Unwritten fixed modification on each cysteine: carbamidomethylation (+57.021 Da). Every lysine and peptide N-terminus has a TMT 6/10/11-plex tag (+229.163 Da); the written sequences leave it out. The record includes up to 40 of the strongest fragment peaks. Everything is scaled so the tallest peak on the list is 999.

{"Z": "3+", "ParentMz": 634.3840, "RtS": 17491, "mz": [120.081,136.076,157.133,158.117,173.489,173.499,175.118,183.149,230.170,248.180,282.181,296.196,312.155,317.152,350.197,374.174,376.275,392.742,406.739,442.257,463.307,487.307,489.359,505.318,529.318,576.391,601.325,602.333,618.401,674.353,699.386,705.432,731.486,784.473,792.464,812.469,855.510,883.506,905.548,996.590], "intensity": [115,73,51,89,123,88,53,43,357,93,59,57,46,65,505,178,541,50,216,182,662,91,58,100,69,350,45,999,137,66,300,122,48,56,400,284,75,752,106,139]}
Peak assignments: y1 +K = 376.275, y2 +S = 463.307, y3 +I = 576.391, y4 +E = 705.432, y5 +S = 792.464, y6 +L = 905.548, b3 +SGL = 487.307, b4 +D = 602.333, b5 +P = 699.386, b6 +L = 812.469, b7 +A = 883.506, b8 +I = 996.590, a6 = 784.473, a7 = 855.510, PLA internal = 282.181, tag ion = 230.170
Proposed peptide: SGLDPLAILSEISK
Confidence: 99%
Calculated mass: 1900.1287 Da; Precursor error: +0.8 ppm; Matched intensity: 67%; Backbone bonds with an ion: 11 of 13; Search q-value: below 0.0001; Protein: Thyroid hormone receptor interactor 10 (TRIP10, A0A4X1VKJ1); Protein positions: 354-367; Measured neutral mass: 1900.130 Da; Residues whose order the peaks leave open: S1-L3

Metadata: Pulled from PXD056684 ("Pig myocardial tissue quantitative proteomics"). The sample was sourced from Sus scrofa domesticus. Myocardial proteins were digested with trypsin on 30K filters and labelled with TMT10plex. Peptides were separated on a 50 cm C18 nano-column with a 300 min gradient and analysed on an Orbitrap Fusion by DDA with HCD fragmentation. Sample details: strain: Large White; material: myocardial tissue. The digest was prepared with trypsin. Peptides were fragmented with HCD and the spectra were recorded on Orbitrap Fusion.